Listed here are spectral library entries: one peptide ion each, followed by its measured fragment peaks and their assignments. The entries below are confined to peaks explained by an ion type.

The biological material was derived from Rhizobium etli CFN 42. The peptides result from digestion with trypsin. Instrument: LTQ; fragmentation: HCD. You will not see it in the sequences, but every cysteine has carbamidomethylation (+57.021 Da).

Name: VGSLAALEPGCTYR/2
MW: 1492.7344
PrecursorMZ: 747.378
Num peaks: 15
175.120 17 y1
226.120 7 b3-H2O
244.130 13 b3
284.126 8 int. EPG
329.184 12 int. GSLA
410.241 5 b5-H2O
428.252 4 b5
481.279 6 b6-H2O
736.310 5 y6-NH3
753.338 100 y6
864.371 5 y7-H2O
882.381 46 y7
995.466 46 y8
1066.503 65 y9
1137.540 42 y10
P(correct): 0.99

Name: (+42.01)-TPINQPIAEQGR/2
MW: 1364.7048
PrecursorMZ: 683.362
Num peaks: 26
175.120 9 y1
223.109 15 b2-H2O
232.141 4 y2
241.119 5 b2
325.188 21 int. PIN
354.204 3 b3
360.200 7 y3
385.712 3 y7^2+
453.247 20 int. PINQ
489.244 10 y4
560.281 12 y5
578.294 3 b5-H2O
596.307 3 b5
603.319 8 y11-NH3^2+
611.833 28 y11^2+
673.366 4 y6
674.359 2 p-H2O^2+
753.391 3 y7-NH3
770.418 100 y7
881.454 5 y8-NH3
898.477 19 y8
995.496 9 y9-NH3
1012.521 52 y9
1117.566 2 b10-NH3
1125.603 7 y10
1222.663 3 y11
P(correct): 0.99

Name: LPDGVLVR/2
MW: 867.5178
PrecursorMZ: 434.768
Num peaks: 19
158.093 4 y1-NH3
175.120 44 y1
183.150 11 a2
185.093 9 int. PD-CO
185.166 13 int. VL-CO
211.145 6 b2
213.088 17 int. PD
213.161 5 int. VL
270.109 6 int. PDG
274.189 5 y2
369.179 5 int. PDGV
369.221 6 y7-H2O^2+
378.226 100 y7^2+
387.273 17 y3
482.263 3 b5
486.343 4 y4
543.364 53 y5
658.391 82 y6
755.444 48 y7
P(correct): 0.99